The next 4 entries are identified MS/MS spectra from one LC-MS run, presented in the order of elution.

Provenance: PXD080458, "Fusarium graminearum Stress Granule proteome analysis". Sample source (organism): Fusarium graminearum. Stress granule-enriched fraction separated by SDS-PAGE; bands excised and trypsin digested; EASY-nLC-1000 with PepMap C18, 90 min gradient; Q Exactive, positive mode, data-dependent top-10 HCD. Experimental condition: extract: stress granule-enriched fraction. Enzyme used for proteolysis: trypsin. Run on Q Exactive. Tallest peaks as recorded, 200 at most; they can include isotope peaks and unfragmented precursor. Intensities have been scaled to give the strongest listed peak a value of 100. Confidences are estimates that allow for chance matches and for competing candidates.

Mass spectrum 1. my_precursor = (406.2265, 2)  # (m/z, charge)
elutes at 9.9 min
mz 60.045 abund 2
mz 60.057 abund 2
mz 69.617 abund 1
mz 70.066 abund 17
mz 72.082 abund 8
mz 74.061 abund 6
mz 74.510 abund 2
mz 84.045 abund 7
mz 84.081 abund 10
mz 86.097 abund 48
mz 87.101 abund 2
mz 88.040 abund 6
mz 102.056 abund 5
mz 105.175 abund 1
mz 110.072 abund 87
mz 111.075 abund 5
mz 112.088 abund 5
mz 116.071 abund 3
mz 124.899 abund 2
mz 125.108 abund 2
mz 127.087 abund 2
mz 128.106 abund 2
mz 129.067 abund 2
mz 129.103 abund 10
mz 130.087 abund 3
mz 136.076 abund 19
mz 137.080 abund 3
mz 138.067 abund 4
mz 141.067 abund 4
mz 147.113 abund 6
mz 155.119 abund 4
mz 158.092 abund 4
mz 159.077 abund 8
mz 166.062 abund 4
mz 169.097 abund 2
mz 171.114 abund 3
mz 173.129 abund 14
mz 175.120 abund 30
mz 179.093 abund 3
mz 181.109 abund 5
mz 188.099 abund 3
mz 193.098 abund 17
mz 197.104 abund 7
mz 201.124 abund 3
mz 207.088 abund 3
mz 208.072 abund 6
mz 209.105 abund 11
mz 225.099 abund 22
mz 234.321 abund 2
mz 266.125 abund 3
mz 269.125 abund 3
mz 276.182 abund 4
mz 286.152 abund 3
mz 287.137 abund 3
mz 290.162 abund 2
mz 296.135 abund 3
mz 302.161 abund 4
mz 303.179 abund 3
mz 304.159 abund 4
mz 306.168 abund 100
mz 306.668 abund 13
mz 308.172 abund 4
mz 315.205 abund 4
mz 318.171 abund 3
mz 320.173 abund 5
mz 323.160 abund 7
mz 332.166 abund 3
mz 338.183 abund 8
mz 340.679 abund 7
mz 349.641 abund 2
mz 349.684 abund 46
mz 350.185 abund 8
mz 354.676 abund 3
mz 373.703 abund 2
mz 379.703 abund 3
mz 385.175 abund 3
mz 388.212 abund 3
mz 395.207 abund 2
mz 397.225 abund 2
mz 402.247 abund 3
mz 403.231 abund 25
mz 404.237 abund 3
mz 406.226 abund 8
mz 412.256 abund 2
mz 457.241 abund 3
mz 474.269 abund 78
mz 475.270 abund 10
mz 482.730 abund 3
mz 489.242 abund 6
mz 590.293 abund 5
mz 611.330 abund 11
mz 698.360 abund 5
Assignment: LSHAVER (near certain)
Modifications: none
Precursor mass error: +4.5 ppm
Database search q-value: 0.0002
Taxon: Gibberella zeae
Fragment matches: {"60.05": "immonium S", "72.08": "immonium V", "84.05": "immonium E-H2O", "86.10": "immonium L/I", "87.10": "immonium L/I isotope", "102.06": "immonium E", "110.07": "immonium H", "111.08": "immonium H isotope", "112.09": "immonium R-NH3", "158.09": "y(1)-NH3", "171.11": "internal-AV", "173.13": "a(2)", "175.12": "y(1)", "181.11": "internal-HA-CO", "197.10": "internal-SH-CO", "201.12": "b(2)", "207.09": "internal-SH-H2O", "209.11": "internal-HA", "225.10": "internal-SH", "286.15": "y(2)-H2O", "287.14": "y(2)-NH3", "296.14": "internal-SHA", "304.16": "y(2)", "306.17": "y(5) 2+", "306.67": "y(5) 2+ isotope", "308.17": "internal-HAV", "320.17": "b(3)-H2O", "338.18": "b(3)", "340.68": "y(6)-H2O 2+", "349.68": "y(6) 2+", "350.19": "y(6) 2+ isotope", "395.21": "internal-SHAV", "397.23": "parent-H2O 2+", "403.23": "y(3)", "404.24": "y(3) isotope", "406.23": "parent 2+", "457.24": "y(4)-NH3", "474.27": "y(4)", "475.27": "y(4) isotope", "611.33": "y(5)", "698.36": "y(6)"}

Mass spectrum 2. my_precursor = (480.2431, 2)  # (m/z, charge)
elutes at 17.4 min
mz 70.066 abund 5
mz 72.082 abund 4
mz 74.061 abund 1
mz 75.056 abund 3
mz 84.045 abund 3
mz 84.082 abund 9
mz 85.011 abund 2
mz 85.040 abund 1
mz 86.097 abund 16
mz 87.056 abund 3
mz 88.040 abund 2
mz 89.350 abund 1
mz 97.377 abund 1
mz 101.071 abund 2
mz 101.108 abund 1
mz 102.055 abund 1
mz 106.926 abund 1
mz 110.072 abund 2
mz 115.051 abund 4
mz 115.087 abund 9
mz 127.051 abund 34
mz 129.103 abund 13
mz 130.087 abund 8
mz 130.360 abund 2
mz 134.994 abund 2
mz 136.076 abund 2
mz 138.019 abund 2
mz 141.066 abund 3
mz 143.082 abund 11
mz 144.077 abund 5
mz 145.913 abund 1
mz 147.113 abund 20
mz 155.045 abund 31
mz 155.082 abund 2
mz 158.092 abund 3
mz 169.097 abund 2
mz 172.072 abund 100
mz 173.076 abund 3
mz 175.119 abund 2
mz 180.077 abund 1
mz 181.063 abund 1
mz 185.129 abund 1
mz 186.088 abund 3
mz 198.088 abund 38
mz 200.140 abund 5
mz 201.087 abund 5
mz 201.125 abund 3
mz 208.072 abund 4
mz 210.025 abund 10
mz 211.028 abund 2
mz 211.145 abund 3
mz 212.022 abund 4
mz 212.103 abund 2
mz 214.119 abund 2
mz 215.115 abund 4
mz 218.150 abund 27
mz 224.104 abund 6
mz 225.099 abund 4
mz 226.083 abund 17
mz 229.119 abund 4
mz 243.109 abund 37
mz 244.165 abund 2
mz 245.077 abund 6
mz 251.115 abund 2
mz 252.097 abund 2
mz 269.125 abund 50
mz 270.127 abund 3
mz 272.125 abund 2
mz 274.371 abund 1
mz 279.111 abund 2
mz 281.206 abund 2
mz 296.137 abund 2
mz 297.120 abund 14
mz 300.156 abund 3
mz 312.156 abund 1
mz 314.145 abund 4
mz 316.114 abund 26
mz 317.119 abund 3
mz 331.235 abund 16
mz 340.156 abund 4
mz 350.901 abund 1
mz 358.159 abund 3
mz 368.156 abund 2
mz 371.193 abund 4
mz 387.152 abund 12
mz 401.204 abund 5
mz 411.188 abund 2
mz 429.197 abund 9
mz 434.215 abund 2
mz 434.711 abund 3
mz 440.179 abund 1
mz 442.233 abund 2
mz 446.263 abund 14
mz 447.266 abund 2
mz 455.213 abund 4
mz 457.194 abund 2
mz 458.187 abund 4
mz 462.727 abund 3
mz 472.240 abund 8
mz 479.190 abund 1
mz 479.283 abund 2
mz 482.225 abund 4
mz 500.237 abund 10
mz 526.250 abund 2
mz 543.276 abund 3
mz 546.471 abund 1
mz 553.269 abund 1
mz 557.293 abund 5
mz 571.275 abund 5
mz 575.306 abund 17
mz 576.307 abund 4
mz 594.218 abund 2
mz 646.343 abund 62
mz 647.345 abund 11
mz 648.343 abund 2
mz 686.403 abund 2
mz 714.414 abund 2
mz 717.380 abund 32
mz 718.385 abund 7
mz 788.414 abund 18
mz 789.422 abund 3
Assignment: GNAAAEDLAK (near certain)
Modifications: none
Precursor mass error: -0.3 ppm
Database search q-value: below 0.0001
Taxon: Gibberella zeae
Fragment matches: {"84.05": "immonium E-H2O", "84.08": "immonium K-NH3", "86.10": "immonium L/I", "87.06": "immonium N", "88.04": "immonium D", "101.11": "immonium K", "102.06": "immonium E", "115.09": "internal-AA-CO", "129.10": "y(1)-H2O", "130.09": "y(1)-NH3", "143.08": "internal-AA", "144.08": "a(2)", "147.11": "y(1)", "155.05": "b(2)-NH3", "158.09": "internal-NA-CO", "172.07": "b(2)", "173.08": "b(2) isotope", "185.13": "internal-LA", "186.09": "internal-NA", "200.14": "y(2)-H2O", "201.09": "internal-AE", "201.13": "y(2)-NH3", "214.12": "internal-AAA", "215.12": "a(3)", "218.15": "y(2)", "225.10": "b(3)-H2O", "226.08": "b(3)-NH3", "229.12": "internal-DL", "243.11": "b(3)", "245.08": "internal-ED", "272.13": "internal-AAE", "296.14": "b(4)-H2O", "297.12": "b(4)-NH3", "300.16": "internal-DLA", "314.15": "b(4)", "316.11": "internal-AED", "317.12": "internal-AED isotope", "331.24": "y(3)", "358.16": "internal-EDL", "368.16": "b(5)-NH3", "387.15": "internal-AAED", "429.20": "internal-AEDL", "446.26": "y(4)", "447.27": "y(4) isotope", "557.29": "y(5)-H2O", "575.31": "y(5)", "576.31": "y(5) isotope", "646.34": "y(6)", "647.35": "y(6) isotope", "648.34": "y(6) 2nd isotope", "717.38": "y(7)", "718.39": "y(7) isotope", "788.41": "y(8)", "789.42": "y(8) isotope"}

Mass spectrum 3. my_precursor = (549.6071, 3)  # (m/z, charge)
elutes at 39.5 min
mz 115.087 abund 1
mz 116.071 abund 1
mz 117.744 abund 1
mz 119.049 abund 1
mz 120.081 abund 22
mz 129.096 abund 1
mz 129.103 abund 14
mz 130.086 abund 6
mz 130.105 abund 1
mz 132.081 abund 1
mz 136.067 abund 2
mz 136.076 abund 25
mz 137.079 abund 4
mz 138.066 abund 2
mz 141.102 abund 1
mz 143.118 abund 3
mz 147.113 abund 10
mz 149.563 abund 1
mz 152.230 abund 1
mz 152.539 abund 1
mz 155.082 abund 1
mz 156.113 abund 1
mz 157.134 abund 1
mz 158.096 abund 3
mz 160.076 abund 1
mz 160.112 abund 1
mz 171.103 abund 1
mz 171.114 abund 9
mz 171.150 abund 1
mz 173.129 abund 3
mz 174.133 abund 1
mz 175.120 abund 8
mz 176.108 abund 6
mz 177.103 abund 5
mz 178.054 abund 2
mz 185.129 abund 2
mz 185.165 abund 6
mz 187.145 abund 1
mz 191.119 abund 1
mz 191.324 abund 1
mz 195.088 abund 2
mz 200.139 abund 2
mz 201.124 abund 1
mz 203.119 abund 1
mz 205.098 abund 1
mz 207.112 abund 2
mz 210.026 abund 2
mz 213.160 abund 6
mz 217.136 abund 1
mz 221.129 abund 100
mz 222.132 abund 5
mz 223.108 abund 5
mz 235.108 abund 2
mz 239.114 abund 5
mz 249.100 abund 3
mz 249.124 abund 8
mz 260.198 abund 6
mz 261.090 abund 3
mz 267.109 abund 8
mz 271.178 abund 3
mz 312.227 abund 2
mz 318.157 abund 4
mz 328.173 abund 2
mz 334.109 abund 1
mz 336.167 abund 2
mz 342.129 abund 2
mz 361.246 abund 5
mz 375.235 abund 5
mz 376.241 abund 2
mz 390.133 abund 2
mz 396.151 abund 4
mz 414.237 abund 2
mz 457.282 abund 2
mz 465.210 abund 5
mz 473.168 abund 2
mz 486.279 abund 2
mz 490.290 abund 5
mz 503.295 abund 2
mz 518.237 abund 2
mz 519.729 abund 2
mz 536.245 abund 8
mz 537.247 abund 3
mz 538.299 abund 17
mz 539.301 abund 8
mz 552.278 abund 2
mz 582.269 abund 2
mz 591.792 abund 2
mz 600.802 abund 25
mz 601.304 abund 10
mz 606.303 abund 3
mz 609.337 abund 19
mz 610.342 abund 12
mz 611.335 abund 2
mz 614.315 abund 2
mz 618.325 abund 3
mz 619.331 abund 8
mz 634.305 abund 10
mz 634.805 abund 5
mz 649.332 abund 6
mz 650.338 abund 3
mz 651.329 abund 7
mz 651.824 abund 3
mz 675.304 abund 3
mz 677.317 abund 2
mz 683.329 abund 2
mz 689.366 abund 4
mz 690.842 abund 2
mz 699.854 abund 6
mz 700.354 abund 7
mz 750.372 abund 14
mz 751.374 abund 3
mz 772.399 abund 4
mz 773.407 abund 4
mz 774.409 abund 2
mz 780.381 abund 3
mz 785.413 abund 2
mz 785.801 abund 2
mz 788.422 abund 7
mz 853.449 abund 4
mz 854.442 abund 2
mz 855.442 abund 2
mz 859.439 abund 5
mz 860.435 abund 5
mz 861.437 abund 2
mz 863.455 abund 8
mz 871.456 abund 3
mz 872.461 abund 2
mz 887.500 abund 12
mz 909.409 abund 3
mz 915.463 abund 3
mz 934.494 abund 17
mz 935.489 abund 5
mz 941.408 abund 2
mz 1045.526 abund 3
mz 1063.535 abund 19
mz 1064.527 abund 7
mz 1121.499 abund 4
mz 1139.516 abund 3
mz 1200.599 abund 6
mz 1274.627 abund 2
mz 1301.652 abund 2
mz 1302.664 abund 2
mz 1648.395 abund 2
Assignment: TFPTHEALMEETLK (near certain)
Modifications: none
Precursor mass error: -1.6 ppm
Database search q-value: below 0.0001
Taxon: Gibberella zeae
Fragment matches: {"120.08": "immonium F", "129.10": "y(1)-H2O", "130.09": "y(1)-NH3", "130.11": "y(1)-H2O isotope", "147.11": "y(1)", "157.13": "internal-AL-CO", "185.13": "internal-AL", "221.13": "a(2)", "222.13": "a(2) isotope", "239.11": "internal-TH", "249.10": "internal-HE-H2O", "249.12": "b(2)", "260.20": "y(2)", "261.09": "internal-ME", "267.11": "internal-HE", "318.16": "internal-PTH-H2O", "336.17": "internal-PTH", "361.25": "y(3)", "390.13": "internal-MEE", "465.21": "internal-PTHE", "490.29": "y(4)", "536.25": "internal-PTHEA", "537.25": "internal-PTHEA isotope", "591.79": "y(10)-H2O 2+", "600.80": "y(10) 2+", "601.30": "y(10) 2+ isotope", "619.33": "y(5)", "649.33": "internal-PTHEAL", "650.34": "internal-PTHEAL isotope", "651.33": "y(11) 2+", "690.84": "y(12)-H2O 2+", "699.85": "y(12) 2+", "700.35": "y(12) 2+ isotope", "750.37": "y(6)", "751.37": "y(6) isotope", "863.46": "y(7)", "934.49": "y(8)", "1045.53": "y(9)-H2O", "1063.54": "y(9)", "1139.52": "b(10)-H2O", "1200.60": "y(10)", "1301.65": "y(11)", "1302.66": "y(11) isotope"}
Probably mixed in: IVVVADLGGTR/2 at m/z 550.33, with y(1) 175.12, b(2) 213.16, b(3) 312.23, y(5) 503.30, y(6) 618.33, y(9) 887.50

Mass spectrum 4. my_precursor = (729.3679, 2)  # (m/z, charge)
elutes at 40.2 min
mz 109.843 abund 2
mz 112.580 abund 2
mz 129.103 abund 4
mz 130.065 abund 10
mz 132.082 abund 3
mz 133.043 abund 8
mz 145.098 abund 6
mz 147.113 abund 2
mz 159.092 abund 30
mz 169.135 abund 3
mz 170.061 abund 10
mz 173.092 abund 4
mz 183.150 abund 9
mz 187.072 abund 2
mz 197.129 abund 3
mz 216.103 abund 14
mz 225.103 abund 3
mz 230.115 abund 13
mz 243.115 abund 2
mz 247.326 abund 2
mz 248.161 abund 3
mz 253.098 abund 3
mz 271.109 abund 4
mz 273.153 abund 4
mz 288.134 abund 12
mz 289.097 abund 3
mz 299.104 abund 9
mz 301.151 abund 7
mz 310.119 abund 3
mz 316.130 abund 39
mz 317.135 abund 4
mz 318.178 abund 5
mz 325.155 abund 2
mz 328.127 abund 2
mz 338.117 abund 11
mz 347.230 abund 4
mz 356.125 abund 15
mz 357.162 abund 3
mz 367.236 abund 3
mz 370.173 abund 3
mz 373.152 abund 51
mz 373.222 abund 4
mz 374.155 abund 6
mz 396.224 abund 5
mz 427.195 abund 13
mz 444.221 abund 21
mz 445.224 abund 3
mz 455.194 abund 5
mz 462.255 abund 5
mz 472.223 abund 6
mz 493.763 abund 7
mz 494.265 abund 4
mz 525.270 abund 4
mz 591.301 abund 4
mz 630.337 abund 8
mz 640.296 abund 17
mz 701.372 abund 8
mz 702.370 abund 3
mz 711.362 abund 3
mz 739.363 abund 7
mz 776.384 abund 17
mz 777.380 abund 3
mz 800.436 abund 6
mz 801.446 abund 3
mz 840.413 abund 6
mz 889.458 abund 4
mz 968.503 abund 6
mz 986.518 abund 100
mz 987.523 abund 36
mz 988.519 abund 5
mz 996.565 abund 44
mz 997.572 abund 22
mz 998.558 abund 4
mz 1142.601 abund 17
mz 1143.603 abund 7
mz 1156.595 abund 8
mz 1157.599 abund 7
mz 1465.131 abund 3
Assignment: WEGVPIGQEDVTK (near certain)
Modifications: none
Precursor mass error: +1.0 ppm
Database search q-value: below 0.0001
Fragment matches: {"129.10": "y(1)-H2O", "147.11": "y(1)", "159.09": "immonium W", "169.14": "internal-VP-CO", "187.07": "internal-EG", "197.13": "internal-VP", "248.16": "y(2)", "288.13": "a(2)", "316.13": "b(2)", "317.14": "b(2) isotope", "347.23": "y(3)", "367.24": "internal-GVPI", "373.15": "b(3)", "374.16": "b(3) isotope", "396.22": "internal-PIGQ", "462.26": "y(4)", "472.22": "b(4)", "493.76": "y(9) 2+", "494.27": "y(9) 2+ isotope", "525.27": "internal-PIGQE", "591.30": "y(5)", "640.30": "internal-PIGQED", "776.38": "y(7)", "889.46": "y(8)", "968.50": "y(9)-H2O", "986.52": "y(9)", "987.52": "y(9) isotope", "988.52": "y(9) 2nd isotope", "1142.60": "y(11)", "1143.60": "y(11) isotope"}